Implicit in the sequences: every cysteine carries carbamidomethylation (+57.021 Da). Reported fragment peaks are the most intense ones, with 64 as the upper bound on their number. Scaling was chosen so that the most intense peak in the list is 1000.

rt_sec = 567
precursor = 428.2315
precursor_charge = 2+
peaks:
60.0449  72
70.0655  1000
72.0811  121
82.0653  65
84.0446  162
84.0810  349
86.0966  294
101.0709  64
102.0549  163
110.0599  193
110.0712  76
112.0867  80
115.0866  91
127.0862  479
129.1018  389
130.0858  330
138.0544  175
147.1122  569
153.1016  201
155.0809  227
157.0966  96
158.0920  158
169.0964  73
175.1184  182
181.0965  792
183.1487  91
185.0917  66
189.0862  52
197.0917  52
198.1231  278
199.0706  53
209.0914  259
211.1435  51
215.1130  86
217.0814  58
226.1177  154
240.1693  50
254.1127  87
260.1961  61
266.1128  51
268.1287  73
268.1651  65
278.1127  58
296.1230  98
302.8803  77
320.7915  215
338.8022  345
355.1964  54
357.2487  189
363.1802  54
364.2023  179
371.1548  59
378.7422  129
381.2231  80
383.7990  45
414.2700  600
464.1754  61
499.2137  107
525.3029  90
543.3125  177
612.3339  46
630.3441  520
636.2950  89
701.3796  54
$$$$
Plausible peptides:
1) QPSEGLPK (moderate)
What each peak is:
147.1122	y1+
357.2487	y3+
414.2700	y4+
543.3125	y5+
630.3441	y6+
364.2023	y7++
226.1177	b2+
499.2137	b5+
129.1018	y1-H2O+
130.0858	y1-NH3+
525.3029	y5-H2O+
612.3339	y6-H2O+
355.1964	y7-H2O++
209.0914	b2-NH3+
296.1230	b3-NH3+
101.0709	a1+
198.1231	a2+
157.0966	internal PS-CO
183.1487	internal LP-CO
185.0917	internal PS
189.0862	internal SE-CO
199.0706	internal SE-H2O
211.1435	internal LP
217.0814	internal SE
268.1651	internal GLP
371.1548	internal PSEG
60.0449	immonium S
70.0655	immonium P
84.0446	immonium E-H2O
84.0810	immonium K-NH3
86.0966	immonium L/I
102.0549	immonium E

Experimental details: The sample comes from Mus musculus. Conditions of this sample: genotype: wild type; treatment: IgG control pull-down. The proteins underwent trypsin digestion. Spectra were recorded on Q Exactive using HCD fragmentation.